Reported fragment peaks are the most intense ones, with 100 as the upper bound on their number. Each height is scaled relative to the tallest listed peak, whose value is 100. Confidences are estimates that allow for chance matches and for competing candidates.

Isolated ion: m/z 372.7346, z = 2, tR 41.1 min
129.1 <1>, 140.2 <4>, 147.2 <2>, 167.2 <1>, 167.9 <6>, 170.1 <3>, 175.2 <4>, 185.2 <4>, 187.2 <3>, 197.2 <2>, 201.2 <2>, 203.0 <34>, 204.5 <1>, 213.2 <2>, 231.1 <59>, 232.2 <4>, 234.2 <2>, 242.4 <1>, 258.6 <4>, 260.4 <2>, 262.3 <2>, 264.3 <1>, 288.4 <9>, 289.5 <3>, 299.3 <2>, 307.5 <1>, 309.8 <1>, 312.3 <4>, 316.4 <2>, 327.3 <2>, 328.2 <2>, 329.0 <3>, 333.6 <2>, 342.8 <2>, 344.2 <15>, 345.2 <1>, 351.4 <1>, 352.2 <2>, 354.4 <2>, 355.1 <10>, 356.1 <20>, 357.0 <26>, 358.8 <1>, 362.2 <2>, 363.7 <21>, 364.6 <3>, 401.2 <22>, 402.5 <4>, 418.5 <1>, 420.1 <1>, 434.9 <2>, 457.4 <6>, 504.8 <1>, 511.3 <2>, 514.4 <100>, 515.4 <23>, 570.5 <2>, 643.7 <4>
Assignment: KTNGLLV (leaning, 70%)
Neutral mass: 743.455 Da
Assignments: 231.1 y2 | 514.4 b5 | 344.2 b3 or y3 | 401.2 y4 or b4 | 363.7 prec-H2O(2+)

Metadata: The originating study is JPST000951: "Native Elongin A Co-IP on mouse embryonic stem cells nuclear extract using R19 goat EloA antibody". Derived from Mus musculus. Sample conditions: strain: embryonic stem cells; material: nuclear extract; genotype: wild type; treatment: anti-Elongin A antibody pull-down; extract: co-immunoprecipitation, in-gel trypsin digest. The proteins were cleaved with trypsin. MS instrument: LTQ Orbitrap Velos | fragmentation: CID. Fragment m/z values are accurate only to about 0.5.